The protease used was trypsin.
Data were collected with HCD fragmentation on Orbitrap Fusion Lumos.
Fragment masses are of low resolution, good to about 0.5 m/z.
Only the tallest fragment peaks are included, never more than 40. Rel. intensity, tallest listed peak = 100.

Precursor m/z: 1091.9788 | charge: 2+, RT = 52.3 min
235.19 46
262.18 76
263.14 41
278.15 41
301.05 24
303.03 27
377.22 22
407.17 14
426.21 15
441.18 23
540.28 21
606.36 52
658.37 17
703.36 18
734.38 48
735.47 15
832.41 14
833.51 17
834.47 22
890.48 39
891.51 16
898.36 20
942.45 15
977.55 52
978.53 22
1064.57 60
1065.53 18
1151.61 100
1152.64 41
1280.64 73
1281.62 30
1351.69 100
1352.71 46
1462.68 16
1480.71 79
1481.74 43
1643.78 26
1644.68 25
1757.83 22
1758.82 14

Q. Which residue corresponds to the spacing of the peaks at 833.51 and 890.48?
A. Gap of 56.97 observed, consistent with residue mass 57.02 for glycine (G).

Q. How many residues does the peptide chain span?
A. 20 residues long.

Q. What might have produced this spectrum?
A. YVYNYEAESSSGVQGTADSR (0.99)

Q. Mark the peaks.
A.
262.18 → y2 +SR
377.22 → y3 +D
606.36 → y6 +GTA
734.38 → y7 +Q
833.51 → y8 +V
890.48 → y9 +G
977.55 → y10 +S
1064.57 → y11 +S
1151.61 → y12 +S
1280.64 → y13 +E
1351.69 → y14 +A
1480.71 → y15 +E
1643.78 → y16 +Y
1757.83 → y17 +N
426.21 → b3 +YVY
540.28 → b4 +N
703.36 → b5 +Y
832.41 → b6 +E
1462.68 → y15-H2O
235.19 → a2
735.47 → y7 13C
891.51 → y9 13C
978.53 → y10 13C
1065.53 → y11 13C
1152.64 → y12 13C
1281.62 → y13 13C
1352.71 → y14 13C
1481.74 → y15 13C
1644.68 → y16 13C
1758.82 → y17 13C

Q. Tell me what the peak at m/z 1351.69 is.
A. m/z 1351.69 is identified as y14, representing the last 14 residues (AESSSGVQGTADSR), charge 1+.

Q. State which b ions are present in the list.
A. b3, b4, b5 and b6.

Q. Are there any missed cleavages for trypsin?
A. No site was missed.